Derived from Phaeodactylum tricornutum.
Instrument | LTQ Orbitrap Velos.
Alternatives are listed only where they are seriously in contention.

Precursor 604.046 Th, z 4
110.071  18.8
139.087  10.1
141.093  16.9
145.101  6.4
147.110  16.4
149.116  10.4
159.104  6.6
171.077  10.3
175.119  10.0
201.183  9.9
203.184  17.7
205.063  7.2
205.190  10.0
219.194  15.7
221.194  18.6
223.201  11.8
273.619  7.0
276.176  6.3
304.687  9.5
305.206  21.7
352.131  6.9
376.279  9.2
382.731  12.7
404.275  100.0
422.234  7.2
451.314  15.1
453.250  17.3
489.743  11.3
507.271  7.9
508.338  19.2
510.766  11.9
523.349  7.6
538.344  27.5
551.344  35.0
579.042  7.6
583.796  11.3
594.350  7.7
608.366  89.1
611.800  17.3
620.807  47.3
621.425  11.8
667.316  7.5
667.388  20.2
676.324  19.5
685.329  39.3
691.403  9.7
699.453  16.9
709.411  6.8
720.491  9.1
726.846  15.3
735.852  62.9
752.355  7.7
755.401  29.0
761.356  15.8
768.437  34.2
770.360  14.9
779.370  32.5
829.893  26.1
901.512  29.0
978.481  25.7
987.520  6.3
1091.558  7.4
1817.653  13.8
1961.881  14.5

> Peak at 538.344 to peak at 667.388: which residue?
The difference is 129.044, which corresponds to glutamate (E), residue mass 129.043.

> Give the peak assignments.
- b(1)+, 404.275
- b(3)+, 608.366
- y(10)++, 735.852
- y(8)++, 620.807
- y(9)++, 685.329
- b(2)+, 551.344
- y(4)+, 768.437
- y(11)++, 779.370
- b(4)+, 755.401
- y(2)+, 538.344
- y(12)++, 829.893
- whole tag, 305.206
- y(3)+, 667.388
- y(9)-H2O++, 676.324
- immonium H, 110.071
- y(5)++, 453.250
- y(8)-H2O++, 611.800
- y(10)-H2O++, 726.846
- y(1)+, 451.314
- y(11)-H2O++, 770.360
- y(6)++, 510.766
- b(4)-CH4SO+, 691.403
- a(1)+, 376.279
- a(2)+, 523.349
- int. GM[+15.9949], 205.063
- int. FGM[+15.9949], 352.131

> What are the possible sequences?
* [+304.2054]-VFGM[+15.9949]TSTEGYDHTESK[+304.2054] | 99%

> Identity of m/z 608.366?
The peak at m/z 608.366 is assigned to b(3)+, which represents the first 3 residues (VFG), charge 1+.

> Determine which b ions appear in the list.
b1, b2, b3 and b4.

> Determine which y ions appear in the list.
y1, y2, y3, y4, y5, y6, y8, y9, y10, y11 and y12.